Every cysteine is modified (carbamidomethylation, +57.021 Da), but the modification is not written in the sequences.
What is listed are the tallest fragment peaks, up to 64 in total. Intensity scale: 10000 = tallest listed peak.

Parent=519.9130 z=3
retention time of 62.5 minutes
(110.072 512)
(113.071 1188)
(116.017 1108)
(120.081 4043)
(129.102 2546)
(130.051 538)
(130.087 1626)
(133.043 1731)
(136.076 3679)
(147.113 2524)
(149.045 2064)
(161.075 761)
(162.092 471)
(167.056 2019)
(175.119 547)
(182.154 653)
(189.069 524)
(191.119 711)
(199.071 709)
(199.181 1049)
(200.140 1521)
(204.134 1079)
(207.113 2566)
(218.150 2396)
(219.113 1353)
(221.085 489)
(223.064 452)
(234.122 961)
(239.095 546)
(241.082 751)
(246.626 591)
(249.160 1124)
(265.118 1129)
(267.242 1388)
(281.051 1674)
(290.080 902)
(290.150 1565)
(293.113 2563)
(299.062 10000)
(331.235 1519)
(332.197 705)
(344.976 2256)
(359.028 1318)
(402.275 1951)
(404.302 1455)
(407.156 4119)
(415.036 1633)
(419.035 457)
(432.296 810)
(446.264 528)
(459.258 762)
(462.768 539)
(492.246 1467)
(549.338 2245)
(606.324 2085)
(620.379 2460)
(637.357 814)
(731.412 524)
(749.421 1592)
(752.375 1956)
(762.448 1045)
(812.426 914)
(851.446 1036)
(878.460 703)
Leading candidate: YENICEEAFALAK
Match confidence: 99%
Mods: only the fixed ones; Formula: C69H104N16O23S; Matched intensity: 42%; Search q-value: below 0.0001; From protein: 2-oxoglutarate dehydrogenase, mitochondrial (Ogdh1, A8JNU6); Residues: 556-568; Protein's organism: Drosophila melanogaster; Measured neutral mass: 1556.717 Da
What each peak is: F immonium 120.081 | y1-H2O 129.102 | y1-NH3 130.087 | C(cam) immonium 133.043 | Y immonium 136.076 | y1 147.113 | y2-H2O 200.140 | y2 218.150 | a2 265.118 | internal AFA 290.150 | b2 293.113 | y3 331.235 | internal FAL 332.197 | y4 402.275 | b3 407.156 | y5 549.338 | y6 620.379 | y7-H2O 731.412 | y7 749.421 | y8 878.460

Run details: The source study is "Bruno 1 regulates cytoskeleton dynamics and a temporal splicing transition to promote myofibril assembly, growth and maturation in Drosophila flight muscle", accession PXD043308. The analysed material came from Drosophila melanogaster. Recorded for this sample: material: flight muscle. The digestion used trypsin. The instrument was Q Exactive HF, and the fragmentation method was HCD.